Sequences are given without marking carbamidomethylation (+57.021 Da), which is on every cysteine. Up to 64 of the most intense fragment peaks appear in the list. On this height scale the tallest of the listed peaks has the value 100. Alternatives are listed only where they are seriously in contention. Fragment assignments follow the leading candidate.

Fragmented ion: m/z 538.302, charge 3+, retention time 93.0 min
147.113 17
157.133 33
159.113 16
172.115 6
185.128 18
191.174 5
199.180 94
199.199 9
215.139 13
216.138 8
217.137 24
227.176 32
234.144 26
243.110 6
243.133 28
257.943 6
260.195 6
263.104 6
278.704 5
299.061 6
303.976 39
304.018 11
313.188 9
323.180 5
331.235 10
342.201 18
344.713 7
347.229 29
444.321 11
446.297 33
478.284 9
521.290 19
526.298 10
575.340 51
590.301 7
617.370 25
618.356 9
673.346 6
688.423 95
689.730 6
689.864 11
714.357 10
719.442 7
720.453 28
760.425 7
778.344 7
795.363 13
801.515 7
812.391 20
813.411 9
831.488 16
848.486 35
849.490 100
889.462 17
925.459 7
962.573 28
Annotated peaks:
147.11 → y1
234.14 → y2
347.23 → y3
446.30 → y4
575.34 → y5
688.42 → y6
344.71 → y6^2
801.52 → y7
185.13 → b2
313.19 → b3
526.30 → b5
812.39 → b8
215.14 → y4-NH3^2
795.36 → b8-NH3
157.13 → a2
342.20 → internal LEV
ID: AIQNVNDGILEVLSK
Probability correct: 99%
Runners-up: none found
Mods: none | Calculated mass: 1611.8832 Da | Matched intensity: 36% | Backbone bonds with an ion: 10 of 14 | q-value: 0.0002 | Residues whose order the peaks leave open: A1-I2, N4-V5, N6-G8
Likely co-fragmented peptide: LLEFQLALK, charge 2, m/z 537.83; its peaks: b2 227.18, y2 260.20, y3 331.24, y4 444.32, y6 719.44, y7 848.49

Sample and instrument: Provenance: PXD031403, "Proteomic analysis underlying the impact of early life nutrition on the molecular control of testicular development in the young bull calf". Species of origin: Bos taurus. Holstein bull calves were fed a high or moderate plane of nutrition for the first 12 weeks of life. Testes parenchyma proteomes were compared to see how early life nutrition affects testicular development. Recorded for this sample: material: testes parenchyma. The peptides result from digestion with trypsin. Instrument = Q Exactive; fragmentation = HCD.